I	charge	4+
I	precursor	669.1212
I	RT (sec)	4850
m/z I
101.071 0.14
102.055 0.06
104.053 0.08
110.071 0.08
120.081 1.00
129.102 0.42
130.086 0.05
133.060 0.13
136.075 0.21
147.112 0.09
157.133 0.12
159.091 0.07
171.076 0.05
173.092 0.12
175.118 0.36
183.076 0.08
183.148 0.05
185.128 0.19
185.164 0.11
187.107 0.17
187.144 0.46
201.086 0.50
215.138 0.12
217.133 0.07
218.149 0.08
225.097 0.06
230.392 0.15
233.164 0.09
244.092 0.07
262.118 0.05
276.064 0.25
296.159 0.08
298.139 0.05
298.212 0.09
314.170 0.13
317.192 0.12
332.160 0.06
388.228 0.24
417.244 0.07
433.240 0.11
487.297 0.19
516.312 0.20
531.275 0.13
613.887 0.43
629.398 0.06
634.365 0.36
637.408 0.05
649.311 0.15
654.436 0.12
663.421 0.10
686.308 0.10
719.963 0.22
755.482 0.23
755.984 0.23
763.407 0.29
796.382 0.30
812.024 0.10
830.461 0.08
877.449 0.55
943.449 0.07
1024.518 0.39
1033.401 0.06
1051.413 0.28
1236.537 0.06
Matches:
#1 DC(cam)IKDC(cam)TSALALVPFSIKPLLRR 90%
PTMs: carbamidomethylation on C2 and carbamidomethylation on C6; Monoisotopic mass: 2672.4506 Da; Error: +1.9 ppm; Intensity explained: 32%; Bonds covered: 8 of 22; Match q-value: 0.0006; Residues the ladder does not order: D1-C2, I3-A9, P14-K18, P19-R22
Annotation:
120.081 imm. F
175.118 y1
276.064 b2
298.212 internal LAL
332.160 internal PFS
613.887 y10 2+
637.408 y5-NH3
654.436 y5
663.421 y11 2+
719.963 y12 2+
755.482 y13 2+
755.984 y13 2+ M+1
812.024 y14 2+
1033.401 b9-H2O
1051.413 b9

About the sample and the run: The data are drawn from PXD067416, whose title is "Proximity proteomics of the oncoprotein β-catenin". Organism: Homo sapiens. Experimental condition: strain: HEK293T; material: cells, streptavidin pull-down of biotinylated proteins; treatment: biotin; dose: 500 µM biotin; time: 3 h biotin labelling; medium: DMEM with 10% fetal bovine serum. The digesting enzyme was trypsin. Fragment spectra were generated by HCD and measured on LTQ Orbitrap Velos.